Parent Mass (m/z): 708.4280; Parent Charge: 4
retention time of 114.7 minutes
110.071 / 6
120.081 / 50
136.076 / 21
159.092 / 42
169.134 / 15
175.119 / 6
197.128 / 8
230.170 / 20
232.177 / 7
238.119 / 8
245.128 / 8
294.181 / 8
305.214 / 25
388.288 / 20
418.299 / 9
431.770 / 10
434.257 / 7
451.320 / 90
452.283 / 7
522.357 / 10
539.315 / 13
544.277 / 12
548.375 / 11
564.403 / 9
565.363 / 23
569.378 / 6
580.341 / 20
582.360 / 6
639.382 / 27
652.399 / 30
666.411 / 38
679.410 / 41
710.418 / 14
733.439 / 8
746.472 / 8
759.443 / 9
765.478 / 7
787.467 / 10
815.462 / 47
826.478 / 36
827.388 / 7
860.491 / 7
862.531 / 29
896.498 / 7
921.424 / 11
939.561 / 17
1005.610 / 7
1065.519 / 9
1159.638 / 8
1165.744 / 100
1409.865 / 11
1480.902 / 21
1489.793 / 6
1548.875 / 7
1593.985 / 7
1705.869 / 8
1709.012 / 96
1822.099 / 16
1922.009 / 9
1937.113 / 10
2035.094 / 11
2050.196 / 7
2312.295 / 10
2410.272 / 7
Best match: [TMTpro]-EVTVK[TMTpro]PFAIDIFPVTNK[TMTpro] (confident, 99%)
Modifications: a TMTpro tag on the N-terminus, a TMTpro tag on K5 and a TMTpro tag on K17
Elemental formula: C115[13C]21H219N23[15N]6O34
Calculated mass: 2829.6826 Da
Error: +0.1 ppm
Bond coverage: 13 of 16
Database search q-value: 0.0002
Organism: Mus musculus
Neutral mass: 2829.683 Da
Fragment annotation:
1165.744,b(5)
1709.012,b(10)
451.320,y(1)
120.081,immonium F
666.411,y(3)
862.531,y(5)
305.214,tag ion
565.363,y(2)
1480.902,b(8)
1822.099,b(11)
169.134,int. PV-CO
544.277,int. PFAID
1409.865,b(7)
431.770,y(5)²⁺
245.128,int. PF
197.128,int. PV
733.439,b(4)
434.257,b(1)
1593.985,b(9)
765.478,y(4)

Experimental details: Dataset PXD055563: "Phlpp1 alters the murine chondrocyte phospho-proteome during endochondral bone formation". Sample from Mus musculus. Recorded for this sample: material: chondrocytes; extract: total protein (unenriched); fraction: 07. For digestion, trypsin was used. Which instrument? Orbitrap Fusion Lumos.